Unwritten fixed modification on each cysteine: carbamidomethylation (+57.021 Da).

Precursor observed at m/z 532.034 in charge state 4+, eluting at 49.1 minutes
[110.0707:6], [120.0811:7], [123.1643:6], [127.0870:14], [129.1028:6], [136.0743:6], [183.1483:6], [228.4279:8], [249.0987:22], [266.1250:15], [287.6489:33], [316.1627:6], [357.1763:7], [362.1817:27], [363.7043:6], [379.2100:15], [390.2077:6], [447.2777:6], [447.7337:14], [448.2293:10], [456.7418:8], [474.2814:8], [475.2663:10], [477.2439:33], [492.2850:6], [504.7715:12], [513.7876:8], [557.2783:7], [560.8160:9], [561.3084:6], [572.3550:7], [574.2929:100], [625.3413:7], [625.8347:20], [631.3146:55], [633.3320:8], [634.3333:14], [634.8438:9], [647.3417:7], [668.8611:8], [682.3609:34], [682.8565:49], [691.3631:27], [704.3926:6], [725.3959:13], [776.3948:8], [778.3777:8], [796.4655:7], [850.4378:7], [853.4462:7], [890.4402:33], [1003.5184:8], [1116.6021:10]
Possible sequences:
#1 QHIIPGEHILENIGPSNTR, probability 99%
PTMs: none
Chemical formula: C92H149N29O29
Share of listed intensity explained: 73%
Backbone bonds with an ion: 10 of 18
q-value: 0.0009
Source protein: Stabilin 1 (Stab1, D3ZWH1)
Position in protein: 527-545
Species: Rattus norvegicus
Order taken from the database: Q1-H2, P5-H8, I9-E11, N17-R19
Fragment ions:
[110.0707:6] imm. H, [120.0811:7] unassigned, [123.1643:6] unassigned, [127.0870:14] unassigned, [129.1028:6] unassigned, [136.0743:6] unassigned, [183.1483:6] unassigned, [228.4279:8] unassigned, [249.0987:22] b2-NH3, [266.1250:15] b2, [287.6489:33] y5^2+, [316.1627:6] y6^2+, [357.1763:7] int. LEN, [362.1817:27] b3-NH3, [363.7043:6] y7-H2O^2+, [379.2100:15] b3, [390.2077:6] y3, [447.2777:6] unassigned, [447.7337:14] b8-H2O^2+, [448.2293:10] b8-NH3^2+, [456.7418:8] b8^2+, [474.2814:8] b4-H2O, [475.2663:10] b4-NH3, [477.2439:33] y4, [492.2850:6] b4, [504.7715:12] b9-NH3^2+, [513.7876:8] unassigned, [557.2783:7] y5-NH3, [560.8160:9] b10-H2O^2+, [561.3084:6] b10-NH3^2+, [572.3550:7] unassigned, [574.2929:100] y5, [625.3413:7] b11-H2O^2+, [625.8347:20] b11-NH3^2+, [631.3146:55] y6, [633.3320:8] unassigned, [634.3333:14] b11^2+, [634.8438:9] unassigned, [647.3417:7] unassigned, [668.8611:8] unassigned, [682.3609:34] b12-H2O^2+, [682.8565:49] b12-NH3^2+, [691.3631:27] b12^2+, [704.3926:6] unassigned, [725.3959:13] unassigned, [776.3948:8] unassigned, [778.3777:8] unassigned, [796.4655:7] unassigned, [850.4378:7] unassigned, [853.4462:7] unassigned, [890.4402:33] unassigned, [1003.5184:8] unassigned, [1116.6021:10] unassigned

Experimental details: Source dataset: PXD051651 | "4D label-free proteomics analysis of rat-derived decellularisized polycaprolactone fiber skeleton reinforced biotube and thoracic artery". This sample is of Rattus norvegicus origin. The study profiles the proteins in two decellularized rat-derived scaffolds to judge their capacity to induce vascular regeneration as vascular grafts. It compares a decellularized polycaprolactone fiber skeleton reinforced biotube with decellularized thoracic artery using label-free proteomics. Recorded for this sample: material: decellularized polycaprolactone fiber reinforced biotube. Digestion of the proteins employed trypsin. Data were collected with HCD fragmentation on Orbitrap Fusion.